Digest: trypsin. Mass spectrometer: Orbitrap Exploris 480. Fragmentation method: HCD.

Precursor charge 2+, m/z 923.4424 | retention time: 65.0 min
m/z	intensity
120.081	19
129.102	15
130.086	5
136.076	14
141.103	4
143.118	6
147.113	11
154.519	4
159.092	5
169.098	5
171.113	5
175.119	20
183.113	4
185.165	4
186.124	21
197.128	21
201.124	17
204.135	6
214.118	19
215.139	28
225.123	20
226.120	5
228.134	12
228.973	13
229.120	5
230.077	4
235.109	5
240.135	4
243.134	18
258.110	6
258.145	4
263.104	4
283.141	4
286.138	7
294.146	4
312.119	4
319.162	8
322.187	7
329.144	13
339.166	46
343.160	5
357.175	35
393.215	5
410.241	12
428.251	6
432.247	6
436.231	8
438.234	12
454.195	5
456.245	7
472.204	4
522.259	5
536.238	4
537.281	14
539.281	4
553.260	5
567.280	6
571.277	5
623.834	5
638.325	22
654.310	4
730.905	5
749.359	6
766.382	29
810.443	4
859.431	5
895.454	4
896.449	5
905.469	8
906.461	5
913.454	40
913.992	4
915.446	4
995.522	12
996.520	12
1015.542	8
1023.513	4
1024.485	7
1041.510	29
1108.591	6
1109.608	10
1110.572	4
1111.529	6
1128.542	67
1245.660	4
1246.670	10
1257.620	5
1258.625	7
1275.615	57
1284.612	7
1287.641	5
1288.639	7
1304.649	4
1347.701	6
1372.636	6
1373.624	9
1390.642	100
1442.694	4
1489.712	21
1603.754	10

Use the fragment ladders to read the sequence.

The precursor ion (m/z 923.4424, charge 2+) has a neutral mass of 1844.870 Da.

The y ions, taken from the C-terminus, build up from water plus a proton (19.018):
y1 175.119: +156.101 = R
y2 322.187: +147.068 = F
y3 436.231: +114.044 = N
y4 537.281: +101.050 = T
y5 638.325: +101.044 = T
y6 766.382: +128.057 = Q
y7 913.454: +147.072 = F
y8 1041.510: +128.056 = Q
y9 1128.542: +87.032 = S
y10 1275.615: +147.073 = F
y11 1390.642: +115.027 = D
y12 1489.712: +99.070 = V
y13 1603.754: +114.042 = N
From the end of the y ladder to the whole peptide (MH+): 242.12 = a gap consistent with E + L/I, or K + N

Beginning at a proton (1.007), read the b ions from the N-terminus:
b2 243.134: +242.127 = a gap consistent with E + L/I, or K + N
b3 357.175: +114.041 = N
b4 456.245: +99.070 = V
b5 571.277: +115.032 = D

From these steps alone: <gap 242.127>NVDFSQFQTTNFR.

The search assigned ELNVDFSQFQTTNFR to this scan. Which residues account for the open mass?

EL accounts for the 242.127 gap (calc. 242.127).
Its calculated mass is 1844.869 Da, and the precursor gives 1844.870.

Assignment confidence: 99%
Peaks accounted for: 1390.64 [y11+] | 1128.54 [y9+] | 1275.62 [y10+] | 339.17 [b3-H2O+] | 913.45 [y7+] | 357.18 [b3+] | 1041.51 [y8+] | 766.38 [y6+] | 215.14 [a2+] | 638.33 [y5+] | 186.12 [NV-CO internal] | 1489.71 [y12+] | 225.12 [b2-H2O+] | 175.12 [y1+] | 120.08 [immonium F] | 214.12 [NV internal] | 243.13 [b2+] | 537.28 [y4+] | 329.14 [NVD internal] | 228.13 [LN internal] | 438.23 [b4-H2O+] | 1603.75 [y13+] | 1373.62 [y11-NH3+] | 436.23 [y3+] | 1024.49 [y8-NH3+] | 322.19 [y2+] | 456.25 [b4+] | 1372.64 [y11-H2O+] | 1111.53 [y9-NH3+] | 749.36 [y6-NH3+] | 428.25 [a4+] | 553.26 [b5-H2O+] | 235.11 [FS internal] | 571.28 [b5+] | 1023.51 [y8-H2O+] | 895.45 [y7-H2O+] | 263.10 [DF internal]